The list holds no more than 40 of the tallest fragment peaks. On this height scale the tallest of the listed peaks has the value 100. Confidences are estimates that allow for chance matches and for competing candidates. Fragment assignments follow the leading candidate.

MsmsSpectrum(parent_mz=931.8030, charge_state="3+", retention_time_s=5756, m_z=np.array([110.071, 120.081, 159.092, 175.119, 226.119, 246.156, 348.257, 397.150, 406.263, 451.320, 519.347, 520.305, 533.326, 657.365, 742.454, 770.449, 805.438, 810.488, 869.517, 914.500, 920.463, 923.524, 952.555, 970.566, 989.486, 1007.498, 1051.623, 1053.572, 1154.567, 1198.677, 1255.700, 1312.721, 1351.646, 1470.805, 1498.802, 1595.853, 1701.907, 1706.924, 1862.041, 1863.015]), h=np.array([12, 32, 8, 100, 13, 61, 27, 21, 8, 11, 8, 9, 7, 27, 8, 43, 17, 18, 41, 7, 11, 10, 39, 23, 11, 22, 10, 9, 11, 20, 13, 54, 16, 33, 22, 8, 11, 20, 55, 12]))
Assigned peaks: 110.071 = imm H, 120.081 = imm F, 159.092 = imm W, 175.119 = y1+, 226.119 = internal-PQ, 246.156 = y2+, 397.150 = y3+, 406.263 = b1+, 520.305 = b2+, 657.365 = b3+, 742.454 = a4+, 770.449 = b4+, 869.517 = b5+, 952.555 = b6-H2O+, 970.566 = b6+, 1051.623 = b7-H2O+, 1198.677 = b8+, 1255.700 = b9+, 1312.721 = b10+, 1470.805 = a11+, 1498.802 = b11+, 1595.853 = b12+
Best hit: (tmtpro)-TNHLVTVEGGWPQFGVGAEIC(triox)AR
Posterior probability: 90%
Modifications: a TMTpro tag on the N-terminus and trioxidation on C21
Calculated monoisotopic mass: 2792.3877 Da
Error: -0.2 ppm
Cleavages seen: 14 of 22
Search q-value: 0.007
From protein: Pyruvate dehydrogenase E1 component subunit beta, mitochondrial (Pdhb, P49432)
Residues: 286-308
Organism: Rattus norvegicus
Precursor neutral mass: 2792.387 Da
Residues whose order the peaks leave open: V7-E8, Q13-I20

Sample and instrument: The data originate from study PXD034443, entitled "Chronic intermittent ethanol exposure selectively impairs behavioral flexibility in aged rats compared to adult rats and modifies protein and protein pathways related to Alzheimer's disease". The sample was taken from Rattus norvegicus. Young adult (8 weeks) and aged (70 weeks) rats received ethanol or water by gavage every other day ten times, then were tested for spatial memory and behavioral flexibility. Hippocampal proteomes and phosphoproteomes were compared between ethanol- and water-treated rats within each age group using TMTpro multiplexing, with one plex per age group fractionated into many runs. Conditions of this sample: material: hippocampus; time: young adult (8 weeks old at start); tmt mix: ethanol gavage and water gavage rats; fraction: 2. The enzyme used for digestion was trypsin. For these measurements the instrument was Q Exactive HF.